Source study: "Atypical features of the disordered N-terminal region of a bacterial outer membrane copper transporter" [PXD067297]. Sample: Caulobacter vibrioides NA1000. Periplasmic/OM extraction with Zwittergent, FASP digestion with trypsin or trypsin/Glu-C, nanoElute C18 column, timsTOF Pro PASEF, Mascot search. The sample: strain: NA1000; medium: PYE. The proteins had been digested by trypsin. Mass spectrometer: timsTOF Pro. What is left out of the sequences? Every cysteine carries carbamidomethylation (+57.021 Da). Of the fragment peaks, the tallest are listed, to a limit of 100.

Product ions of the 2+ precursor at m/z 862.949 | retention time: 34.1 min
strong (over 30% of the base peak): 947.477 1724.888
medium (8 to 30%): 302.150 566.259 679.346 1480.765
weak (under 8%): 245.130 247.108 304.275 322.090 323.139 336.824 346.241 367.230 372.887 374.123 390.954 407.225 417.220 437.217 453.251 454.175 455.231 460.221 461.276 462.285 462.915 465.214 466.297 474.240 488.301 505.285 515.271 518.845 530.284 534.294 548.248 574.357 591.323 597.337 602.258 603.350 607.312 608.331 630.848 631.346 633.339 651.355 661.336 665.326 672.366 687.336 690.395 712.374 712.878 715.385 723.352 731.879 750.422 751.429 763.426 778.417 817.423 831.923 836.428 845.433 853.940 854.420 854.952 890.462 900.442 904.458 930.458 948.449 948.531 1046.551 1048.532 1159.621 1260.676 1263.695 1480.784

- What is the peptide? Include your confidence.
    MIGYTLVGSNDLDKAK | 99%

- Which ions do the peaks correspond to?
  m/z 1724.89: prec
m/z 947.48: y9
m/z 1480.77: y14
m/z 679.35: b6
m/z 302.15: b3
m/z 566.26: b5
m/z 661.34: b6-H2O
m/z 1260.68: y12
m/z 1046.55: y10
m/z 651.36: a6
m/z 890.46: y8
m/z 465.21: b4
m/z 437.22: y8-NH3^2+
m/z 515.27: y10-NH3^2+
m/z 712.88: y13^2+ 13C
m/z 1159.62: y11
m/z 712.37: y13^2+
m/z 731.88: y14-H2O^2+
m/z 548.25: b5-H2O
m/z 346.24: y3
m/z 245.13: b2
m/z 817.42: b8-H2O
m/z 461.28: y4
m/z 574.36: y5
m/z 630.85: y12^2+
m/z 778.42: b7
m/z 904.46: b9-H2O
m/z 930.46: y9-NH3
m/z 853.94: prec-H2O^2+
m/z 672.37: y6-NH3
m/z 854.42: prec-NH3^2+
m/z 474.24: y9^2+
m/z 750.42: a7

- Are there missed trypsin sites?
  The sequence shows 1: after K14.